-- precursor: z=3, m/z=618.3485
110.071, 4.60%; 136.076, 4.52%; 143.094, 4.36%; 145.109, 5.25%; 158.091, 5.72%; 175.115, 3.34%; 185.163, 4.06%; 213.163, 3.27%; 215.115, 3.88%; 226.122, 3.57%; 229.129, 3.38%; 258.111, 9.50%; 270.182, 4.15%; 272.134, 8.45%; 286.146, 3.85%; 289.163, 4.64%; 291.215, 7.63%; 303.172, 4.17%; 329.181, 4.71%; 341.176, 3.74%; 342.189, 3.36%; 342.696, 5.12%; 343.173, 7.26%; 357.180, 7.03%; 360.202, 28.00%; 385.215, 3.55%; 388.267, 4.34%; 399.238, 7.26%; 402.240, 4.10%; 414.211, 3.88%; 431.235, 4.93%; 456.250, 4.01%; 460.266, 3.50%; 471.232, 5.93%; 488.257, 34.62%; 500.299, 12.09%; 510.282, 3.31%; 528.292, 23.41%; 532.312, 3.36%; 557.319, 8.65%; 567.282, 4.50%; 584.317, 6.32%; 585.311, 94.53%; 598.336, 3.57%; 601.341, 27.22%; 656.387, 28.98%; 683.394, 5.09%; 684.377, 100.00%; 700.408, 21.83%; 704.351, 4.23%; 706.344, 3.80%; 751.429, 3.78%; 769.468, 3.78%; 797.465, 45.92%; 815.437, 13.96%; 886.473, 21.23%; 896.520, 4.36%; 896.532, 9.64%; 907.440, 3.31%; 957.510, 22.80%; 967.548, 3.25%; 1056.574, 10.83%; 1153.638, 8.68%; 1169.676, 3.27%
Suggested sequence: (itraq4)-GTGPAGVIVAADVLGAAGGR (very strong, 99%)
Elemental formula: C77[13C]3H137N24[15N]O25; Error: -2.8 ppm; Explained intensity: 81%; Bonds covered: 13 of 19; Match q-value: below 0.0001; Neutral mass: 1852.024 Da
Explained peaks: 145.109 whole tag, 158.091 y1-NH3, 215.115 y2-NH3, 258.111 internal AAD, 270.182 internal GVI, 272.134 y3-NH3, 289.163 y3, 342.189 b3-H2O, 343.173 y4-NH3, 360.202 b3, 414.211 y5-NH3, 431.235 y5, 471.232 y6-NH3, 488.257 y6, 510.282 b5-H2O, 528.292 b5, 557.319 a6, 584.317 y7-NH3, 585.311 b6, 601.341 y7, 656.387 a7, 683.394 y8-NH3, 684.377 b7, 700.408 y8, 769.468 a8, 797.465 b8, 815.437 y9, 886.473 y10, 896.532 b9, 957.510 y11, 1056.574 y12, 1153.638 b12, 1169.676 y13

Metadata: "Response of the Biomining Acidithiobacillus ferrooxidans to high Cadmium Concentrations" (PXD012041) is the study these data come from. Sample species: Acidithiobacillus ferrooxidans ATCC 53993. Cells washed, sonicated; proteins precipitated, reduced (TCEP), alkylated (MMTS), trypsin-digested, iTRAQ 4-plex labelled (114 control, 115 adapted 100 mM CdSO4, 116 75 mM CdSO4 shock), pooled; nanoLC C18 250 min gradient, TripleTOF 5600 IDA. Conditions of this sample: strain: ATCC 53993; material: cells; itraq mix: control (114), adapted to 100 mM CdSO4 (115), 60 min shock in 75 mM CdSO4 (116). The protein sample was treated with trypsin for digestion. The instrument in this experiment was TripleTOF 5600.